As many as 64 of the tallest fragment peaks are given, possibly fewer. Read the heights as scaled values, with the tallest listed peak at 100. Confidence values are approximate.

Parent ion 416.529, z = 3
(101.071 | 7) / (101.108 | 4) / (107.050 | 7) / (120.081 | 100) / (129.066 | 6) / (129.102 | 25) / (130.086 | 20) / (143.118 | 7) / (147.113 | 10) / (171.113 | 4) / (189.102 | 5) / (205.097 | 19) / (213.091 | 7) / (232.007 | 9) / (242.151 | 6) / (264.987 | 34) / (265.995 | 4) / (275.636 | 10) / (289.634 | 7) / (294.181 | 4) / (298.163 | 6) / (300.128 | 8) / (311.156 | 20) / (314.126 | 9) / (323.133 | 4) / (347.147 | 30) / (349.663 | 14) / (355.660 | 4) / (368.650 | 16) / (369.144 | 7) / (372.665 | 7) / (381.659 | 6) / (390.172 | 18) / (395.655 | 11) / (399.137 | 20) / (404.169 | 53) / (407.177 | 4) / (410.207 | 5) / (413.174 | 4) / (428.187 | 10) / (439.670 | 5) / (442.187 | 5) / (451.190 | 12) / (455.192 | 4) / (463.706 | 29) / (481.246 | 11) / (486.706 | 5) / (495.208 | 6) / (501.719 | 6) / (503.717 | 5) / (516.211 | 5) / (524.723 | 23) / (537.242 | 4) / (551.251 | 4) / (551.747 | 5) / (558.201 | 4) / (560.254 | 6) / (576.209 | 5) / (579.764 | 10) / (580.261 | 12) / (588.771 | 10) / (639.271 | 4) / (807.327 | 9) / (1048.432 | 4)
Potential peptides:
- AGLALNDNFFK and a calcium ion in place of two protons (+37.947 Da), position not fixed by the fragments (confidence 90%)
Protein's organism: Plasmodium falciparum
Observed mass: 1246.565 Da
Peak labels:
147.113	y1
294.181	y2
503.717	y8^2
560.254	y9^2
588.771	y10^2
129.066	b2
242.151	b3
807.327	b8
129.102	y1-H2O
130.086	y1-NH3
495.208	y8-NH3^2
551.251	y9-H2O^2
551.747	y9-NH3^2
579.764	y10-H2O^2
580.261	y10-NH3^2
101.071	a2
101.108	K immonium
120.081	F immonium

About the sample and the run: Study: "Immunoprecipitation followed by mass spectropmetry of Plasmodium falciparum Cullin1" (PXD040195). Taxonomy: Plasmodium falciparum 3D7. Sample details: material: parasite lysate (asexual erythrocytic stages); genotype: PfCullin-1 GFP knock-in; treatment: GFP-Trap immunoprecipitation; time: asynchronous culture; medium: RPMI 1640-albumax with human erythrocytes; extract: GFP-Trap eluate, in-gel tryptic digest. The peptides come from proteins digested with trypsin. Fragmentation: HCD; instrument: Q Exactive HF.